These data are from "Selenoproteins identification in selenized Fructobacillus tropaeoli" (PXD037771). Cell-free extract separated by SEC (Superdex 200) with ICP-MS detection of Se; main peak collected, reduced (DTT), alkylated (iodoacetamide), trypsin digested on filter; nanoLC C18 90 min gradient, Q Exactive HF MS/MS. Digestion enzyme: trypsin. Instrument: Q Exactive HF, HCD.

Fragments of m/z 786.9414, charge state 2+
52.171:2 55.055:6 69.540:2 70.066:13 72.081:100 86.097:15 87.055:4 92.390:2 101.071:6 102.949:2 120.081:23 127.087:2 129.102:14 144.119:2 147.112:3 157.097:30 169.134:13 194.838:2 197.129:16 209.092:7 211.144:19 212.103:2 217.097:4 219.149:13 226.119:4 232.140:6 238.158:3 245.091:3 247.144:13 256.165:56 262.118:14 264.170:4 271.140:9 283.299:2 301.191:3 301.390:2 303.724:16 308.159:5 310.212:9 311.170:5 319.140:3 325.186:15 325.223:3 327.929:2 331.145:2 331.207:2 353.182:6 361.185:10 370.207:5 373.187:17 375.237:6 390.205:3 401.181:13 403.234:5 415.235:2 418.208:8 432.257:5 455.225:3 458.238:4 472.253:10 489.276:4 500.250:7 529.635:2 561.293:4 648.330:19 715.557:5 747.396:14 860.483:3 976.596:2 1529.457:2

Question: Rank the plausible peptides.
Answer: GVVFNPVIVSETVGR
Est. probability: 99%

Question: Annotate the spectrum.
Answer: 70.066: immonium P, 72.081: immonium V, 86.097: immonium L/I, 87.055: immonium N, 120.081: immonium F, 129.102: a2, 157.097: b2, 169.134: internal PV-CO, 197.129: internal PV, 212.103: internal NP, 219.149: internal VF-CO, 232.140: y2, 247.144: internal VF, 256.165: b3, 262.118: internal FN, 310.212: internal PVI, 311.170: internal NPV, 331.207: y3, 361.185: internal VFN, 375.237: a4, 403.234: b4, 432.257: y4, 458.238: internal VFNP, 500.250: b5-NH3, 561.293: y5, 648.330: y6, 747.396: y7, 860.483: y8

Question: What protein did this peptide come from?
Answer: Peptide deformylase (def, A0A3F3GWE4), residues 97 to 111.

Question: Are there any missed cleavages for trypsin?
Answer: Zero.

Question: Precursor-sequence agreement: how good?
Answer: The theoretical value, m/z 786.9408, yields a relative error of +0.7 ppm.

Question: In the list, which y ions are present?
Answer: y2, y3, y4, y5, y6, y7 and y8.